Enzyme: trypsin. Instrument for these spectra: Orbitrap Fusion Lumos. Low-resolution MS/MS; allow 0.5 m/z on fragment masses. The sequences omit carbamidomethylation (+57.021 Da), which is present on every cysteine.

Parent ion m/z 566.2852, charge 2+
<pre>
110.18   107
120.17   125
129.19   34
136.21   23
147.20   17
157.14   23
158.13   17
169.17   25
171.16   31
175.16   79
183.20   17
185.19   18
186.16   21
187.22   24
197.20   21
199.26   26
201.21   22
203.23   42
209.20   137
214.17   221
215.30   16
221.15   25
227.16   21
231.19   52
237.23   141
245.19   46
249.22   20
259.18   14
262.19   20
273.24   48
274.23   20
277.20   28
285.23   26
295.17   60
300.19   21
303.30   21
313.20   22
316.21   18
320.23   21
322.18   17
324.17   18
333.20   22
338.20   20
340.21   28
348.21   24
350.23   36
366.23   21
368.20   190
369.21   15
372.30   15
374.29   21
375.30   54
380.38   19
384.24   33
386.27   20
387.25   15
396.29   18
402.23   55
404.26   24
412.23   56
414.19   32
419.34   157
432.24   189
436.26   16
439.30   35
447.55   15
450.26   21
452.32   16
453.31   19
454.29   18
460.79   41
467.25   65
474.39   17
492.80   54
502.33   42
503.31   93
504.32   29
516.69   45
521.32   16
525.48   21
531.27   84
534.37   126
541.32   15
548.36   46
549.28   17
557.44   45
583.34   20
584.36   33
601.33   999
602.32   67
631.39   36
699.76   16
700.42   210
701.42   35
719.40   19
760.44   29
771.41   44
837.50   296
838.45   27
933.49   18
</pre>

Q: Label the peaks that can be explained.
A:
110.18 → imm H
157.14 → y(1)-H2O+
175.16 → y(1)+
245.19 → y(2)-NH3+
262.19 → y(2)+
277.20 → b(2)-H2O+
295.17 → b(2)+
375.30 → y(3)+
404.26 → a(3)+
414.19 → b(3)-H2O+
419.34 → y(7)++
432.24 → b(3)+
503.31 → a(4)+
531.27 → b(4)+
583.34 → y(5)-H2O+
584.36 → y(5)-NH3+
601.33 → y(5)+
602.32 → y(5)+ M+1
700.42 → y(6)+
701.42 → y(6)+ M+1
837.50 → y(7)+
838.45 → y(7)+ M+1

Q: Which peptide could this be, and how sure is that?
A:
1. FM(+15.99)HVPELSR	almost certain

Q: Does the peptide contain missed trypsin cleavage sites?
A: No, none.

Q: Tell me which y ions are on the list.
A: y1, y2, y3, y5, y6 and y7.